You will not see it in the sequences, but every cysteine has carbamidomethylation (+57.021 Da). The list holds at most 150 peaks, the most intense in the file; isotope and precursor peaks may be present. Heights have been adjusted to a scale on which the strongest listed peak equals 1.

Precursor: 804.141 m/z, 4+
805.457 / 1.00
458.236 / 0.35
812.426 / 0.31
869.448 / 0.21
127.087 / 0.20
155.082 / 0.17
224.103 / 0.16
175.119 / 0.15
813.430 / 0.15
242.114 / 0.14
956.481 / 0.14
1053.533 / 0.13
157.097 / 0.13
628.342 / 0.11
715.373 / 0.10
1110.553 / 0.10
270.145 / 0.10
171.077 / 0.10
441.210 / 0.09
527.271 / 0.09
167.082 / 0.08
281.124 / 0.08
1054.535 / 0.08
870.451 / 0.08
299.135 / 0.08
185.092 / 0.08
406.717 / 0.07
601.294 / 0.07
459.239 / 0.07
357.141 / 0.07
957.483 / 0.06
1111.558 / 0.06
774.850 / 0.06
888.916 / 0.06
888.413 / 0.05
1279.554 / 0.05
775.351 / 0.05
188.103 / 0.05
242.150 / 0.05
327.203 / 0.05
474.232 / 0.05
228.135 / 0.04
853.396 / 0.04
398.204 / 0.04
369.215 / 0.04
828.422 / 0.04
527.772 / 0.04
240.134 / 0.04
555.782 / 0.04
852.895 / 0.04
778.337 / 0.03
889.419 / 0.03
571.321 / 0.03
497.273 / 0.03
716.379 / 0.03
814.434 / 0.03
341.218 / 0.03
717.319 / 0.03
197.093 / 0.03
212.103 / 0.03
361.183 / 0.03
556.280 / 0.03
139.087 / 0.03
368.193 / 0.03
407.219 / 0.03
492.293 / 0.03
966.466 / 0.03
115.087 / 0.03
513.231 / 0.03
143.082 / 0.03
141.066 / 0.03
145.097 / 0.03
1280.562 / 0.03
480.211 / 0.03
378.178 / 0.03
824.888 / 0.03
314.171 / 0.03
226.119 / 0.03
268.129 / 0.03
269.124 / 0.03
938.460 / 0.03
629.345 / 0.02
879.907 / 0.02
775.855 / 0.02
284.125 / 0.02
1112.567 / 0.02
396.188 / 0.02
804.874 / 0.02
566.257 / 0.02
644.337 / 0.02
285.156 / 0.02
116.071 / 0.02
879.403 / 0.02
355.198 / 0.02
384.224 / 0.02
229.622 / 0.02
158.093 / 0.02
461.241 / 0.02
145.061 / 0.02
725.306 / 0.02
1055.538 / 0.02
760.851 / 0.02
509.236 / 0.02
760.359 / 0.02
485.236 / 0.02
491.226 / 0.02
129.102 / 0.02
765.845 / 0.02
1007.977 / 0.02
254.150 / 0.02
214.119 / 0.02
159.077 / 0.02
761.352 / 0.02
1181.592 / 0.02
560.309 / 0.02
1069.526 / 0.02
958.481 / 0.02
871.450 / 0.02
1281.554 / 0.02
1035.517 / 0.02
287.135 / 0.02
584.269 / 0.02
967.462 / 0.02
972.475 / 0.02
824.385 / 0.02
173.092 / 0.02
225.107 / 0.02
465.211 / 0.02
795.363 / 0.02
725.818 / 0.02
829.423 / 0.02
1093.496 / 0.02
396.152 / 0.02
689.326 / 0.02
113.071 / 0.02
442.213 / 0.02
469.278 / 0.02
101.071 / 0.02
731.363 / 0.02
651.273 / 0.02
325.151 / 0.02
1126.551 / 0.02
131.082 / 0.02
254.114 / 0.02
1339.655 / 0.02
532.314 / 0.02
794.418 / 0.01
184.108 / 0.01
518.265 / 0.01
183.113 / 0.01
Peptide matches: {"GPSGPP[Oxidation]GP[Oxidation]DGNKGEP[Oxidation]GVVGAVGTAGPSGPSGLPGER": "70%", "another sequence or form": "30%"}
Precursor neutral mass: 3212.535 Da
Labelled peaks:
| m/z | ion |
|---|---|
| 175.119 | y1 |
| 361.183 | y3 |
| 458.236 | y4 |
| 229.622 | y4(2+) |
| 571.321 | y5 |
| 628.342 | y6 |
| 715.373 | y7 |
| 812.426 | y8 |
| 406.717 | y8(2+) |
| 869.448 | y9 |
| 956.481 | y10 |
| 1053.533 | y11 |
| 527.271 | y11(2+) |
| 1110.553 | y12 |
| 555.782 | y12(2+) |
| 1181.592 | y13 |
| 1339.655 | y15 |
| 972.475 | y32(3+) |
| 155.082 | b2 |
| 242.114 | b3 |
| 299.135 | b4 |
| 396.188 | b5 |
| 509.236 | b6 |
| 566.257 | b7 |
| 1093.496 | b12 |
| 1279.554 | b14 |
| 774.850 | b17(2+) |
| 824.385 | b18(2+) |
| 852.895 | b19(2+) |
| 888.413 | b20(2+) |
| 966.466 | b22(2+) |
| 158.093 | y1-NH3 |
| 287.135 | y2-NH3 |
| 441.210 | y4-NH3 |
| 794.418 | y8-H2O |
| 398.204 | y8-NH3(2+) |
| 1035.517 | y11-H2O |
| 518.265 | y11-H2O(2+) |
| 224.103 | b3-H2O |
| 281.124 | b4-H2O |
| 378.178 | b5-H2O |
| 491.226 | b6-H2O |
| 765.845 | b17-H2O(2+) |
| 879.403 | b20-H2O(2+) |
| 1007.977 | b23-H2O(2+) |
| 127.087 | a2 |
| 214.119 | a3 |
| 368.193 | a5 |
| 129.102 | internal GV-CO |
| 131.082 | internal GT-CO |
| 141.066 | internal GT-H2O |
| 143.082 | internal P[Oxidation]G-CO |
| 145.061 | internal SG |
| 145.097 | internal TA-CO |
| 157.097 | internal GV |
| 159.077 | internal GT |
| 167.082 | internal PS-H2O |
| 171.077 | internal P[Oxidation]G |
| 173.092 | internal TA |
| 185.092 | internal PS |
| 226.119 | internal AGP |
| 228.135 | internal VGA |
| 268.129 | internal GPP[Oxidation] |
| 270.145 | internal P[Oxidation]GV |
| 284.125 | internal P[Oxidation]GP[Oxidation] |
| 285.156 | internal GAVG |
| 325.151 | internal GPP[Oxidation]G |
| 327.203 | internal VVGA |
| 355.198 | internal PSGL |
| 357.141 | internal GEP[Oxidation]G |
| 369.215 | internal P[Oxidation]GVV |
| 497.273 | internal P[Oxidation]GVVGA |
| 225.107 | b3-H2O+i |
| 407.219 | y8(2+)+i |
| 442.213 | y4-NH3+i |
| 459.239 | y4+i |
| 527.772 | y11(2+)+i |
| 556.280 | y12(2+)+i |
| 629.345 | y6+i |
| 716.379 | y7+i |
| 775.351 | b17(2+)+i |
| 775.855 | b17(2+)+2i |
| 813.430 | y8+i |
| 814.434 | y8+2i |
| 824.888 | b18(2+)+i |
| 853.396 | b19(2+)+i |
| 870.451 | y9+i |
| 871.450 | y9+2i |
| 879.907 | b20-H2O(2+)+i |
| 888.916 | b20(2+)+i |
| 889.419 | b20(2+)+2i |
| 957.483 | y10+i |
| 958.481 | y10+2i |
| 1054.535 | y11+i |
| 1055.538 | y11+2i |
| 1111.558 | y12+i |
| 1112.567 | y12+2i |
| 1280.562 | b14+i |

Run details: Species of origin: Homo sapiens. Sample conditions: material: Achilles tendon; extract: fascicle (laser capture). Digestion protease: trypsin. The data come from Q Exactive.